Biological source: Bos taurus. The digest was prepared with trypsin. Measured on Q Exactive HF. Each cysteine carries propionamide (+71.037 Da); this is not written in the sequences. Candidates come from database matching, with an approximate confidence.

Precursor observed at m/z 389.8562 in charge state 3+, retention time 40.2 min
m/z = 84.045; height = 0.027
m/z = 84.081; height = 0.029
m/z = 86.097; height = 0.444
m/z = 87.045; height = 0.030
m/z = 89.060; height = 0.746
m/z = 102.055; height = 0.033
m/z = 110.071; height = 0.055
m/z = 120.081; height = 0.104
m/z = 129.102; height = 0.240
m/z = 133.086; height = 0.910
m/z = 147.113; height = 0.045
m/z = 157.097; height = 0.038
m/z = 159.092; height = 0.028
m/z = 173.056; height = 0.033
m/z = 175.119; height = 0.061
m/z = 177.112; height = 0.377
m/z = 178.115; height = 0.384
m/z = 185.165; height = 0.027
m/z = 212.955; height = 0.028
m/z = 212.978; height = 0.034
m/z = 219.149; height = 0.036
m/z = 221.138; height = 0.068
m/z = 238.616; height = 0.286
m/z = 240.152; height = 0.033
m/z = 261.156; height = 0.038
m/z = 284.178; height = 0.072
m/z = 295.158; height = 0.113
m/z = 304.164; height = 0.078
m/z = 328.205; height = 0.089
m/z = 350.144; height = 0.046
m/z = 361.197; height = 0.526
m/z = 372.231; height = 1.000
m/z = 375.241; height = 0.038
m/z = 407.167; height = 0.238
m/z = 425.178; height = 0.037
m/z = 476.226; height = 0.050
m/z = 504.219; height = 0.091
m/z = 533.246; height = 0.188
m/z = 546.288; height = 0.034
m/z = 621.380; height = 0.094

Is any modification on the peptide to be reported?
No, none.

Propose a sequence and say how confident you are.
ETHGPLGDWR (prob. 0.99)

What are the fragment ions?
175.12 (y1); 361.20 (y2); 476.23 (y3); 238.62 (y3++); 533.25 (y4); 425.18 (b4); 350.14 (b3-H2O); 407.17 (b4-H2O); 504.22 (b5-H2O); 102.06 (a1); 84.05 (imm E-H2O); 86.10 (imm L/I); 110.07 (imm H); 159.09 (imm W)